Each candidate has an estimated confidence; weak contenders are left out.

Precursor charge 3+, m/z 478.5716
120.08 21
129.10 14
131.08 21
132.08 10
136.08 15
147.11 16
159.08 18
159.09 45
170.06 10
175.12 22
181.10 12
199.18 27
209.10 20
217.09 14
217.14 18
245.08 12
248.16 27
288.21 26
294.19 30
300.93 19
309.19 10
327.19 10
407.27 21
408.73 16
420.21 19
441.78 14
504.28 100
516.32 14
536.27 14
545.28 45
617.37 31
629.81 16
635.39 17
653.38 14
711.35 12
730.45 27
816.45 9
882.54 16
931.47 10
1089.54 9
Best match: ASWGTDYHDILR, 99%
Mods: none
Theoretical neutral mass: 1432.6735 Da
Residues the ladder does not order: A1-S2, G4-T5, D9-I10
Fragment assignments:
120.08 21 ?
129.10 14 ?
131.08 21 a2
132.08 10 ?
136.08 15 immonium Y
147.11 16 ?
159.08 18 b2
159.09 45 immonium W
170.06 10 ?
175.12 22 y1
181.10 12 ?
199.18 27 ?
209.10 20 ?
217.09 14 ?
217.14 18 ?
245.08 12 ?
248.16 27 ?
288.21 26 y2
294.19 30 ?
300.93 19 ?
309.19 10 ?
327.19 10 y5²⁺
407.27 21 ?
408.73 16 y6²⁺
420.21 19 ?
441.78 14 ?
504.28 100 ?
516.32 14 y4
536.27 14 y9-H2O²⁺
545.28 45 y9²⁺
617.37 31 ?
629.81 16 y10-NH3²⁺
635.39 17 ?
653.38 14 y5
711.35 12 ?
730.45 27 ?
816.45 9 y6
882.54 16 ?
931.47 10 y7
1089.54 9 y9

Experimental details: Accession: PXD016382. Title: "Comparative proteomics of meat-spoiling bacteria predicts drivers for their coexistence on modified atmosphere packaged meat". Conditions of this sample: material: bacterial cells; medium: meat simulation medium; time: exponential growth phase. Proteins were proteolysed with trypsin. Setup: Q Exactive HF-X, HCD.